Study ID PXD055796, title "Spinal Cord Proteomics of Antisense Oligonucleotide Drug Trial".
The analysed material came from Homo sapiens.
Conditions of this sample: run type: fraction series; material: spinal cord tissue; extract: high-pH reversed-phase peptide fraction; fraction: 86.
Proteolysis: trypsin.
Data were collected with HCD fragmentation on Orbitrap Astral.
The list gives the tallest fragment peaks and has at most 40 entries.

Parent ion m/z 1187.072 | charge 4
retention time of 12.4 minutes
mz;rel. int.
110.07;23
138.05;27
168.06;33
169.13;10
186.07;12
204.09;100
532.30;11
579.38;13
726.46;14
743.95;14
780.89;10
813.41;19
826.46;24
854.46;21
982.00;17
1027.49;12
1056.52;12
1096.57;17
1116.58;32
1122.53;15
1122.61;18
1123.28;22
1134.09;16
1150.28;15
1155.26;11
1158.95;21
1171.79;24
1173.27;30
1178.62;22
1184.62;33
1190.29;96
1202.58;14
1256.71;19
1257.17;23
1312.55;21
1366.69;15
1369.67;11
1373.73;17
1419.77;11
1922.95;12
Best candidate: (+304.21)-SLDAYPILNQAQALEN(+1378.48)HTEVQFQK(+304.21) selected as M+1
Estimated probability: 90%
Also possible: -
Molecular formula: C190[13C]14H325N37[15N]4O86 | Calculated mass: 4743.2669 Da | Backbone bonds with an ion: 5 of 23 | From protein: Integrin alpha-3 (ITGA3, P26006) | Protein positions: 590-613 | Species: Homo sapiens | Measured neutral mass: 4744.259 Da (M+1 peak) | Order not fixed by the main ion series: S1-D3, A4-Y5, P6-Q10, A11-Q21, Q23-K24
Labelled peaks: 579.38 [y2] | 726.46 [y3] | 1373.73 [y21^2+] | 854.46 [b5] | 1419.77 [b10] | 1134.09 [b18-NH3^2+] | 826.46 [a5] | 138.05 [HexNAc fragment] | 168.06 [HexNAc-2H2O] | 186.07 [HexNAc-H2O] | 204.09 [HexNAc] | 1122.61 [Y0^3+] | 1190.29 [Y1^3+] | 110.07 [Imm-H]